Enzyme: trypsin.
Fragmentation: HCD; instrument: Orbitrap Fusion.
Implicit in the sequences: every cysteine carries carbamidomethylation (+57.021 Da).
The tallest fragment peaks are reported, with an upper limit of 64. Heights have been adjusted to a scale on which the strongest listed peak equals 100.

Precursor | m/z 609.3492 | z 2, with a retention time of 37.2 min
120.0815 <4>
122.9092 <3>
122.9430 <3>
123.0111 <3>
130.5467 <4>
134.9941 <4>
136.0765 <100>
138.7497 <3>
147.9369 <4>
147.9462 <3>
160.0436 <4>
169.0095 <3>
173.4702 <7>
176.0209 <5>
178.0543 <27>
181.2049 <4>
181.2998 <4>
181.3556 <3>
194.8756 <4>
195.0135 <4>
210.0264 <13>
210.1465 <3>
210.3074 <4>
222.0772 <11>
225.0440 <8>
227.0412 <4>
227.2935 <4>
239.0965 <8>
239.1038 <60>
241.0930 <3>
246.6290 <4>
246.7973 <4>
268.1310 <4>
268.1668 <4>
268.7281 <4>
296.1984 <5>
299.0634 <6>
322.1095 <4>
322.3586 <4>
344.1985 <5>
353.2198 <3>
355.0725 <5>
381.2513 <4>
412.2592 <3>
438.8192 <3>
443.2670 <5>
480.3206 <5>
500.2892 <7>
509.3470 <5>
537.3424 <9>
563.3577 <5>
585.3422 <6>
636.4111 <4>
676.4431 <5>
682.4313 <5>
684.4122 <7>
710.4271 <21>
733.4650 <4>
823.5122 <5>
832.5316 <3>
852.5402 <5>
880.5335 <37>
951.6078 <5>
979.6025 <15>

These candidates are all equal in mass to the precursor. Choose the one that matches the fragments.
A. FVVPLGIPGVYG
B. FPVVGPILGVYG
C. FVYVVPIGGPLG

Option B: FPVVGPILGVYG.

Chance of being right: 99%
Peak identities:
120.0815: immonium F
136.0765: immonium Y
239.1038: y2
268.1668: GPI internal
296.1984: PVV internal
344.1985: b3
353.2198: PVVG internal
381.2513: GPIL internal
443.2670: b4
480.3206: PILGV internal
500.2892: b5
563.3577: PVVGPI internal
682.4313: a7
710.4271: b7
823.5122: b8
852.5402: a9
880.5335: b9
951.6078: a10
979.6025: b10